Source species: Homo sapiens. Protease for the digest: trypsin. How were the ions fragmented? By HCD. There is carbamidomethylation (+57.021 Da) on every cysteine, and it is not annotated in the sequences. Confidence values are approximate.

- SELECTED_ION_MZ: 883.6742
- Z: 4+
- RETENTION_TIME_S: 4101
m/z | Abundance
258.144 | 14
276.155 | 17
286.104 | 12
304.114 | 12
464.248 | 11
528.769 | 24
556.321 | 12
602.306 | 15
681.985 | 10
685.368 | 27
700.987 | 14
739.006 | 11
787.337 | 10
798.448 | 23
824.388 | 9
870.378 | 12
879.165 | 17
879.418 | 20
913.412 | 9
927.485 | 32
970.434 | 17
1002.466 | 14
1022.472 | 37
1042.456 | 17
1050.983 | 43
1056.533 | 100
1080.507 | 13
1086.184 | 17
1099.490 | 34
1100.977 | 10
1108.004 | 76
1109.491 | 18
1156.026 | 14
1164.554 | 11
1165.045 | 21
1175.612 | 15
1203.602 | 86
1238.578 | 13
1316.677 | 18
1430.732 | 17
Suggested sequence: TNRLAELEEFINGPNNAHIQQVGDRCYDEK at M+1
Estimated confidence: probable
Mods: only the fixed ones; Monoisotopic mass: 3529.6644 Da; Bonds covered: 12 of 29; Species: Homo sapiens; Order not fixed by the main ion series: T1-A5, P14-A17, H18-D24, R25-D28, E29-K30
Peak identities: 258.144 y2-H2O | 276.155 y2 | 464.248 b8^2+ | 528.769 b9^2+ | 556.321 b5 | 602.306 b10^2+ | 681.985 y17^3+ | 685.368 b6 | 700.987 y18^3+ | 739.006 y19^3+ | 798.448 b7 | 824.388 y13^2+ | 870.378 y6 | 879.165 prec-NH3^4+ | 879.418 prec-NH3^4+ isotope | 927.485 b8 | 1022.472 y17^2+ | 1042.456 y18-NH3^2+ | 1050.983 y18^2+ | 1056.533 b9 | 1099.490 y19-NH3^2+ | 1108.004 y19^2+ | 1156.026 y20-NH3^2+ | 1164.554 y20^2+ | 1175.612 a10 | 1203.602 b10 | 1316.677 b11 | 1430.732 b12